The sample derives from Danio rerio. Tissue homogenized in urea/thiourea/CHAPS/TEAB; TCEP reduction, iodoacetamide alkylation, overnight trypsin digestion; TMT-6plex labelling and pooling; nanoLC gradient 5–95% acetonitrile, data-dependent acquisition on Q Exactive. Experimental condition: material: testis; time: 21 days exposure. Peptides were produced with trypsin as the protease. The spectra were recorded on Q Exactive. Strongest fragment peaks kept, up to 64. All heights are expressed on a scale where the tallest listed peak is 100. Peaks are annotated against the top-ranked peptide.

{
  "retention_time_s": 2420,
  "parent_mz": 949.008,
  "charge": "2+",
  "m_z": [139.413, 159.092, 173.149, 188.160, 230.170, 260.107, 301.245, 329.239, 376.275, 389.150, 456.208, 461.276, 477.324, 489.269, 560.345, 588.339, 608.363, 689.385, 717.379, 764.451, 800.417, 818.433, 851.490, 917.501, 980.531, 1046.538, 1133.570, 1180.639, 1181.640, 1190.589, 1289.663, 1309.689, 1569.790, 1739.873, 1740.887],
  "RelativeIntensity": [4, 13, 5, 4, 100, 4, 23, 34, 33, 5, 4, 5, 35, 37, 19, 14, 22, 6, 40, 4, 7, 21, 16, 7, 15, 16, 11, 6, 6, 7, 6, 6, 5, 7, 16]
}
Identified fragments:
376.275: y1 +K[TMT6plex]
477.324: y2 +T
608.363: y3 +M
764.451: y5 +GV
851.490: y6 +S
980.531: y7 +E
1180.639: y9 +TV
1309.689: y10 +E
329.239: b1 +[TMT6plex]-V
489.269: b2 +C[Carbamidomethyl]
588.339: b3 +V
717.379: b4 +E
818.433: b5 +T
917.501: b6 +V
1046.538: b7 +E
1133.570: b8 +S
1190.589: b9 +G
1289.663: b10 +V
800.417: b5-H2O
301.245: a1
461.276: a2
560.345: a3
689.385: a4
260.107: int C[Carbamidomethyl]V
389.150: int C[Carbamidomethyl]VE
230.170: tag ion
1181.640: y9 13C
Best match: [TMT6plex]-VC[Carbamidomethyl]VETVESGVMTK[TMT6plex] - 99%
Modified residues: a TMT 6/10/11-plex tag on the N-terminus, carbamidomethylation on C2 and a TMT 6/10/11-plex tag on K13
Formula: C75[13C]8H143N17[15N]2O26S2
Intensity explained: 90%
Source protein: Isocitrate dehydrogenase [NADP] (idh2, Q7ZUP6)
Species: Danio rerio
Neutral mass: 1896.001 Da
Residues the ladder does not order: none